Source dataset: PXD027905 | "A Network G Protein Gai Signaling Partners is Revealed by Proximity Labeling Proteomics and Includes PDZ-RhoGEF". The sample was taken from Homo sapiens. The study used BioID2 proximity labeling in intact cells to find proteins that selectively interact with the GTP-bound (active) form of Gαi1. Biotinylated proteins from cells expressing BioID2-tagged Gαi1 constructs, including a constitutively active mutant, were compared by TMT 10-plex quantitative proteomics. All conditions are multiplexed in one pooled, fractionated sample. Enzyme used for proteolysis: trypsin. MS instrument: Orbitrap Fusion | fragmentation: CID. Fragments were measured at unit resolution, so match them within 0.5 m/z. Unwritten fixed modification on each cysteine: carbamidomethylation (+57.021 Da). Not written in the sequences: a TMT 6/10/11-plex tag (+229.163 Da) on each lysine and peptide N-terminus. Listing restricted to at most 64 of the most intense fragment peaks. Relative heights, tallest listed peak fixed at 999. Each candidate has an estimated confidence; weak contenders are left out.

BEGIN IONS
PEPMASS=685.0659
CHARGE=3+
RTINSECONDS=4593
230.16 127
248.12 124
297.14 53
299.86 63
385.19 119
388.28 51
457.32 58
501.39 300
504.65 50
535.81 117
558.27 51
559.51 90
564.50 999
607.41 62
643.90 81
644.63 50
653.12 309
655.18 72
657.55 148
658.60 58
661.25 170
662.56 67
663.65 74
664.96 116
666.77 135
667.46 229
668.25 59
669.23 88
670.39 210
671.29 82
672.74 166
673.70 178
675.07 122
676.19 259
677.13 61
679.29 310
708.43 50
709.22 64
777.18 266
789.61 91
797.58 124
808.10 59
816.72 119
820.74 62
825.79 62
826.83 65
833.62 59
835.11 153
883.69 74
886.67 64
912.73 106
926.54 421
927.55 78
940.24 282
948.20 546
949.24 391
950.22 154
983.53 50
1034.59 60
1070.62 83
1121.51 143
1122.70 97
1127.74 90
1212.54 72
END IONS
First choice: GTLPAQEGPSGSKPLR
Estimated confidence: very strong
Alternative assignments: none
Modified residues: only the fixed ones; Molecular formula: C84[13C]8H155N23[15N]2O27; Theoretical neutral mass: 2052.1733 Da; Error: +1.2 ppm; Matched intensity: 40%; Bonds covered: 9 of 15; Precursor neutral mass: 2052.176 Da
Peaks accounted for: {"385.19": "y3", "388.28": "b2", "501.39": "b3", "535.81": "y8++", "564.50": "y9++", "679.29": "precursor-H2O+++", "777.18": "y13++", "797.58": "b6", "833.62": "y14++", "835.11": "b13++", "883.69": "b14++", "886.67": "y6", "926.54": "b7", "927.55": "b7 isotope", "940.24": "b15++", "983.53": "b8", "1070.62": "y8", "1127.74": "y9"}